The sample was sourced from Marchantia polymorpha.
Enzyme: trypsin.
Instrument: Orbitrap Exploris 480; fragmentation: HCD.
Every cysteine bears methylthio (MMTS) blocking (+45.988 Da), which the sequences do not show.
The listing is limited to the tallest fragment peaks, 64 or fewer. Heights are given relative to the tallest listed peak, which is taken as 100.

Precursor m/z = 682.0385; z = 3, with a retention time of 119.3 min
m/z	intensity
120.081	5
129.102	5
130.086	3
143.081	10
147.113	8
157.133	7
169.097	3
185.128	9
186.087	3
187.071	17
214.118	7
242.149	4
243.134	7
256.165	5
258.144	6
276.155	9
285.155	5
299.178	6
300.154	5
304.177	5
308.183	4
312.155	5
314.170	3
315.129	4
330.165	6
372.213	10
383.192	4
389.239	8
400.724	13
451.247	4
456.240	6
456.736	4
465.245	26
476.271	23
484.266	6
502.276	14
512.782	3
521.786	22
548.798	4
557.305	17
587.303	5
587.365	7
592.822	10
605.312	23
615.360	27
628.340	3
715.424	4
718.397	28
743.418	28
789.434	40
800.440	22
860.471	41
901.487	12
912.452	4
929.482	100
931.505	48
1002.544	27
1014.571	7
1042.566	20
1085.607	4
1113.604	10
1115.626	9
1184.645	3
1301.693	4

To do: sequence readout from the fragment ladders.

A neutral mass of 2043.094 Da follows from the precursor at m/z 682.0385 with charge 3+.

y ions, from the C-terminus, starting at water plus a proton (19.018):
y1 147.113: +128.095 = K
y2 276.155: +129.042 = E
y3 389.239: +113.084 = L/I
y4 476.271: +87.032 = S
y5 605.312: +129.041 = E
y6 718.397: +113.085 = L/I
y7 789.434: +71.037 = A
y8 860.471: +71.037 = A
y9 931.505: +71.034 = A
y10 1002.544: +71.039 = A
y11 1115.626: +113.082 = L/I
y? 1301.693: +186.067 = a gap that may be W, or A + D, or E + G (this step gives no order)
Subtract the last y ion from the whole peptide (MH+): 742.41 = an unread stretch

From a start of one proton (1.007), the b ions read from the N-terminal end:
b2 304.177: +303.170 = a gap that may be F + R (this step gives no order)
b4 502.276: +198.099 = a gap that may be P + T (this step gives no order)
b5 615.360: +113.084 = L/I
b6 743.418: +128.058 = Q
b7 800.440: +57.022 = G
b8 929.482: +129.042 = E
b9 1042.566: +113.084 = L/I
b10 1113.604: +71.038 = A
b11 1184.645: +71.041 = A

These singly charged ions give only part of the sequence: <303.170><198.099>LQGELAAAALESLEK. L stands for leucine or isoleucine, which have the same mass.

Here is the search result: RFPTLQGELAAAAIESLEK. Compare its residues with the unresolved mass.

RF weighs 303.170, for the gap of 303.170.
PT weighs 198.100, for the gap of 198.099.
Whole peptide: calculated 2043.100 Da, measured 2043.094.

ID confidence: 99%
Annotation:
ion	m/z
F immonium	120.081
y1-H2O	129.102
y1-NH3	130.086
internal AA	143.081
y1	147.113
internal LA-CO	157.133
internal LA	185.128
internal QG	186.087
internal GE	187.071
internal AAA	214.118
internal LQ	242.149
internal EL	243.134
internal LAA	256.165
y2-H2O	258.144
y2	276.155
internal AAAA	285.155
b5-H2O++	299.178
internal GEL	300.154
b2	304.177
b5++	308.183
internal IES-H2O	312.155
internal ELA	314.170
internal QGE	315.129
internal IES	330.165
b6++	372.213
y3	389.239
b7++	400.724
b8-H2O++	456.240
b8-NH3++	456.736
b8++	465.245
y4	476.271
b4-H2O	484.266
b4	502.276
b9-H2O++	512.782
b9++	521.786
b10++	557.305
y5-H2O	587.303
a5	587.365
b11++	592.822
y5	605.312
b5	615.360
b12++	628.340
a6	715.424
y6	718.397
b6	743.418
y7	789.434
b7	800.440
y8	860.471
a8	901.487
b8-NH3	912.452
b8	929.482
y9	931.505
y10	1002.544
a9	1014.571
b9	1042.566
a10	1085.607
b10	1113.604
y11	1115.626
b11	1184.645
y13	1301.693